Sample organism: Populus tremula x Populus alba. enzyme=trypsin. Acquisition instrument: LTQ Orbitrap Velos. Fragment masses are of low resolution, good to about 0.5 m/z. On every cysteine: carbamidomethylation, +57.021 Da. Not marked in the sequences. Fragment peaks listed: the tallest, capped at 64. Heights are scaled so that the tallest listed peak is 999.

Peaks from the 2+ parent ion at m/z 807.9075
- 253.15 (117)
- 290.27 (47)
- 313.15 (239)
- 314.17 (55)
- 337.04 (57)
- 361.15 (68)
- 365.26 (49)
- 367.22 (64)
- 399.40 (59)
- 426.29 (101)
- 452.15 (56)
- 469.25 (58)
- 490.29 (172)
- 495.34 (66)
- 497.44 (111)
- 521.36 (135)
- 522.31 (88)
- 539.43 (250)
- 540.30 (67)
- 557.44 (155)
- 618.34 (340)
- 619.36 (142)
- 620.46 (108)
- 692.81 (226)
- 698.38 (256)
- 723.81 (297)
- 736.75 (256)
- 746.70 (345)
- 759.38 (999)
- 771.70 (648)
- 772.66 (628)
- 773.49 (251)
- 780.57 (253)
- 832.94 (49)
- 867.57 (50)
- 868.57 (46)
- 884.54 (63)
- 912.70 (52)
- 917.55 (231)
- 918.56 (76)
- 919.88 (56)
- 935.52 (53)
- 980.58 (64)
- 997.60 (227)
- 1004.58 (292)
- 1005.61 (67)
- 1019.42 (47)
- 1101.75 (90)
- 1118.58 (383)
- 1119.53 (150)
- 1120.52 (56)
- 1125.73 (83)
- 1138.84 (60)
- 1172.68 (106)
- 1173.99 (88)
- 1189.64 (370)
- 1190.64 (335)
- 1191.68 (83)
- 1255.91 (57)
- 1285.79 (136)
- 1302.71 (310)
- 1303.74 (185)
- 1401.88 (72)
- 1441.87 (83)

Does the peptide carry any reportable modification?
Modifications to report: none.

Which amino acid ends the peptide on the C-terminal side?
R (arginine).

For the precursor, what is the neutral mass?
The value is 1613.800 Da, the product of (m/z − 1.00728) and 2.

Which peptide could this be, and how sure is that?
1) NVVIANSEGIQEADR (high)

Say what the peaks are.
290.27 y2, 313.15 b3, 361.15 y3, 426.29 b4, 469.25 a5, 490.29 y4, 497.44 b5, 618.34 y5, 619.36 y5 iso1, 698.38 b7, 867.57 b9-NH3, 884.54 b9, 917.55 y8, 918.56 y8 iso1, 980.58 b10-NH3, 997.60 b10, 1004.58 y9, 1005.61 y9 iso1, 1118.58 y10, 1119.53 y10 iso1, 1125.73 b11, 1172.68 y11-NH3, 1189.64 y11, 1190.64 y11 iso1, 1302.71 y12, 1303.74 y12 iso1, 1401.88 y13

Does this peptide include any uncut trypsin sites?
None.